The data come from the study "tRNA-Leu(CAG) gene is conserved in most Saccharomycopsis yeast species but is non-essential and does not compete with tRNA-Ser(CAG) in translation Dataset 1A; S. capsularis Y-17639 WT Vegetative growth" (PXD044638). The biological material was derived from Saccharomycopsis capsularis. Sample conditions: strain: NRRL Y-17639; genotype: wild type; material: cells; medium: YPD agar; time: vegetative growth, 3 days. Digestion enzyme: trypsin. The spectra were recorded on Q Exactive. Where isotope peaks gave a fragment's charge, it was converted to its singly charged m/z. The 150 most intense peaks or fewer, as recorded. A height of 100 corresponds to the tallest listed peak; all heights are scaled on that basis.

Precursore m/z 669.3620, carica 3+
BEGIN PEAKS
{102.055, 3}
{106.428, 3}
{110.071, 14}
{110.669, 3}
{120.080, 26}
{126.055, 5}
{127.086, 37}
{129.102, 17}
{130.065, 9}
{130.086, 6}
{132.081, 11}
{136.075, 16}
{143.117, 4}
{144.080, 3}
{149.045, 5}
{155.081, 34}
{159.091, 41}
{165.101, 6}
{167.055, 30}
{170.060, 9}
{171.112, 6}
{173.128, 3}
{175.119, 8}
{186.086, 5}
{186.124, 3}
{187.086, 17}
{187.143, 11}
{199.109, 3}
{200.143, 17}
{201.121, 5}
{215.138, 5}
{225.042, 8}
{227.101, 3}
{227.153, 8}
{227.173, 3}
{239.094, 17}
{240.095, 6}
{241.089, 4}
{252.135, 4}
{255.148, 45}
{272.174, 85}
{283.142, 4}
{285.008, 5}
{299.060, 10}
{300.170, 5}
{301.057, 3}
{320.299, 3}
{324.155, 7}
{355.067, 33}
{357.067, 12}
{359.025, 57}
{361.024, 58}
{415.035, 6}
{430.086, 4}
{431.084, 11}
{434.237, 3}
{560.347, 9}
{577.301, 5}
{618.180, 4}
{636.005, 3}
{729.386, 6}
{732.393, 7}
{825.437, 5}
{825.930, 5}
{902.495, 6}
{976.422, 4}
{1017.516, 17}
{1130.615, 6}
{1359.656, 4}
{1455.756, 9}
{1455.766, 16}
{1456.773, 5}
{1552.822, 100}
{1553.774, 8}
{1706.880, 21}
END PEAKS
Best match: WIGPPPEVIDAVGDKVSAR, probability 99%
Mods: none; Molecular formula: C91H144N24O27; Precursor error: +0.4 ppm; Intensity explained: 34%; Backbone bonds with an ion: 10 of 18; Stretches of unproven order: W1-I2, P6-V8, A11-V12, G13-D14, K15-A18
Peak labels:
1552.822  y15
272.174  a2
159.091  immonium W
1706.880  y17
1017.516  y10
1455.766  y14
560.347  y5
175.119  y1
732.393  y7
324.155  internal-PPE
1130.615  y11
902.495  y9
825.437  y16^2
1456.773  y14 isotope
300.170  b2
102.055  immonium E